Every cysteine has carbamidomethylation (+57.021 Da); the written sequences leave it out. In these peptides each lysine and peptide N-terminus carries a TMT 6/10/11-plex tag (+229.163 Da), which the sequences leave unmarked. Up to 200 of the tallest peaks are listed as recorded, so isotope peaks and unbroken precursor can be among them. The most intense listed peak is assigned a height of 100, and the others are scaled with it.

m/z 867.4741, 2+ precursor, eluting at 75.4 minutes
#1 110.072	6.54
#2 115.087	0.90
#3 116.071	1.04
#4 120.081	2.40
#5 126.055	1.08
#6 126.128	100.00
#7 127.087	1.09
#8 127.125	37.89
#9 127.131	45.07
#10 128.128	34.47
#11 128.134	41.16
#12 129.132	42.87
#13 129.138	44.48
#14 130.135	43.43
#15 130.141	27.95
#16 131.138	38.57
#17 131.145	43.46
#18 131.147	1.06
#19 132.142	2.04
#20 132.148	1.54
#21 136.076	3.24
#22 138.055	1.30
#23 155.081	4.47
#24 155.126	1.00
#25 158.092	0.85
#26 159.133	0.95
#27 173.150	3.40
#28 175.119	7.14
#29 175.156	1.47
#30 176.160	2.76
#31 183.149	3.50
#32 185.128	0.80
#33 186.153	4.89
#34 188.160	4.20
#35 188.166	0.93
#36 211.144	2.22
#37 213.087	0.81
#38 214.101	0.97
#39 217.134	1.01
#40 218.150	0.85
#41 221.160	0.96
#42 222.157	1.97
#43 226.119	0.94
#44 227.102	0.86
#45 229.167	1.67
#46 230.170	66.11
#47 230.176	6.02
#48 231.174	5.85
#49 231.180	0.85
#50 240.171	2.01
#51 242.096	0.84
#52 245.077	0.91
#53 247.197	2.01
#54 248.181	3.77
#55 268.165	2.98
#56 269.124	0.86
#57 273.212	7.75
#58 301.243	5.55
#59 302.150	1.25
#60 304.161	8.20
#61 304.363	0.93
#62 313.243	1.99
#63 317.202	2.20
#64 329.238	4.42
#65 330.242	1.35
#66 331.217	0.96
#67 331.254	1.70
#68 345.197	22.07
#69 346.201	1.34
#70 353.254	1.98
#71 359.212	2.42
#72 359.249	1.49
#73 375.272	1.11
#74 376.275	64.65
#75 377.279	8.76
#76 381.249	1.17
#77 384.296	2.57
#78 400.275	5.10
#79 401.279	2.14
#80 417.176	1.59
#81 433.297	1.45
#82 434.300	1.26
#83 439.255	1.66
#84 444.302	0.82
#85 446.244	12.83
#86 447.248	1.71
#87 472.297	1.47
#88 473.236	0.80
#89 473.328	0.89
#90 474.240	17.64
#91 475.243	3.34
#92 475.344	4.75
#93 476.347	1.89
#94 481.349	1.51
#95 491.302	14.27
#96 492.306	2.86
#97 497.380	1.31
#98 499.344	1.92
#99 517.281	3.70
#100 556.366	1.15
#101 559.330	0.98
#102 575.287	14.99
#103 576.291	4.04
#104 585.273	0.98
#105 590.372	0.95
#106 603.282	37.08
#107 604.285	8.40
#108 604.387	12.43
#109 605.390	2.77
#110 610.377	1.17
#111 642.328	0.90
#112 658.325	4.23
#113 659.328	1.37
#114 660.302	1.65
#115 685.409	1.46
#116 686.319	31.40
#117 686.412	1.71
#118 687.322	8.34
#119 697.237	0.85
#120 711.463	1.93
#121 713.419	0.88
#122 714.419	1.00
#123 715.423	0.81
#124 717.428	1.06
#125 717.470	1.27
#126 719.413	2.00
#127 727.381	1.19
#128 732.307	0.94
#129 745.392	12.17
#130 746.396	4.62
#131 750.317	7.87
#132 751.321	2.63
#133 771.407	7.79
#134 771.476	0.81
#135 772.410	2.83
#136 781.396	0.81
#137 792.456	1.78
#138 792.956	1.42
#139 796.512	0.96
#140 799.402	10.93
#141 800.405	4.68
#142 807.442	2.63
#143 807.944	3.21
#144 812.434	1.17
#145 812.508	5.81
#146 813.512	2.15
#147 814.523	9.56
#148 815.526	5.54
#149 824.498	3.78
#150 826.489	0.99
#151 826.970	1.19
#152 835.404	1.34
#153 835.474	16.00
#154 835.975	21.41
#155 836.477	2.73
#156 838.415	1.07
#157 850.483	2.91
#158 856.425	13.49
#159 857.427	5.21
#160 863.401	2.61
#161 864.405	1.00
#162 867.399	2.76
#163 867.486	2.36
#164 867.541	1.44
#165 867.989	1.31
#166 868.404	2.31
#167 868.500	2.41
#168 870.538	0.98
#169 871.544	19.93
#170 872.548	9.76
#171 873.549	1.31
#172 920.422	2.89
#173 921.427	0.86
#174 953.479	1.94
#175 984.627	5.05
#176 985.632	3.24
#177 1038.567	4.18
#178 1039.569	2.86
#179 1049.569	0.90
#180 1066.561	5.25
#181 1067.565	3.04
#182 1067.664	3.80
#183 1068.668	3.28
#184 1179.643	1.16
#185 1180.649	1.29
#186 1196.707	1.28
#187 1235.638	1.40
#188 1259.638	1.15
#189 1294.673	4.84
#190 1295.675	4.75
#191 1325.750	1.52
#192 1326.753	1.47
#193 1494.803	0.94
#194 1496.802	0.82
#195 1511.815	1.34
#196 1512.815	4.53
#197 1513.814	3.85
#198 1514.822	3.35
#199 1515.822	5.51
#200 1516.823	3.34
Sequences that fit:
1. DEEM[Oxidation]IGPIIDK | 0.99
Mods: oxidation on M4; Molecular formula: C70[13C]8H130N14[15N]2O25S; Error: +0.8 ppm; Explained intensity: 78%; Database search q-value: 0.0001; Protein match: Obg-like ATPase 1 (OLA1, Q9NTK5); Protein's organism: Homo sapiens; Residues whose order the peaks leave open: none
Peak annotations:
m/z 126.128: tag reporter
m/z 230.170: tag ion
m/z 376.275: y1
m/z 127.131: tag reporter
m/z 129.138: tag reporter
m/z 131.145: tag reporter
m/z 130.135: tag reporter
m/z 129.132: tag reporter
m/z 128.134: tag reporter
m/z 131.138: tag reporter
m/z 127.125: tag reporter
m/z 603.282: b3
m/z 128.128: tag reporter
m/z 686.319: b4-64
m/z 130.141: tag reporter
m/z 345.197: b1
m/z 835.975: precursor-64^2+i
m/z 871.544: y6
m/z 474.240: b2
m/z 835.474: precursor-64^2
m/z 575.287: a3
m/z 491.302: y2
m/z 856.425: b6-64
m/z 446.244: a2
m/z 604.387: y3
m/z 799.402: b5-64
m/z 872.548: y6+i
m/z 814.523: y5
m/z 377.279: y1+i
m/z 604.285: b3+i
m/z 687.322: b4-64+i
m/z 750.317: b4
m/z 231.174: tag ion+i
m/z 815.526: y5+i
m/z 1066.561: b8-64
m/z 857.427: b6-64+i
m/z 984.627: y7
m/z 1294.673: b10-64
m/z 1295.675: b10-64+i
m/z 800.405: b5-64+i
m/z 576.291: a3+i
m/z 1067.664: y8-64
m/z 475.243: b2+i
m/z 1068.668: y8-64+i
m/z 985.632: y7+i
m/z 1067.565: b8-64+i
m/z 268.165: internal IGP
m/z 920.422: b6
m/z 492.306: y2+i
m/z 605.390: y3+i
m/z 836.477: precursor-64^2+2i
m/z 751.321: b4+i
m/z 863.401: b5
m/z 317.202: a1
m/z 132.142: tag reporter+i
m/z 953.479: b7-64
m/z 447.248: a2+i
m/z 439.255: internal PIID
m/z 132.148: tag reporter+i
m/z 1325.750: y10-64
m/z 359.249: y1-17
m/z 1326.753: y10-64+i
m/z 835.404: a5
m/z 346.201: b1+i
m/z 873.549: y6+2i
m/z 1180.649: b9-64+i
m/z 1196.707: y9-64
m/z 717.470: y4
m/z 381.249: internal IGPI
m/z 1179.643: b9-64
m/z 131.147: tag reporter
m/z 864.405: b5+i
m/z 585.273: b3-18
m/z 796.512: y5-18
m/z 732.307: b4-18
m/z 921.427: b6+i

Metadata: The sample is from Homo sapiens. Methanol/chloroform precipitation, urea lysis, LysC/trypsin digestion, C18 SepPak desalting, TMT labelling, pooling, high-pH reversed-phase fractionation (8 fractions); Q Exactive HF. Sample conditions: run type: fraction series; material: cells; fraction: 3. The sample was digested using trypsin. The spectra come from Q Exactive HF, and fragmentation was by HCD.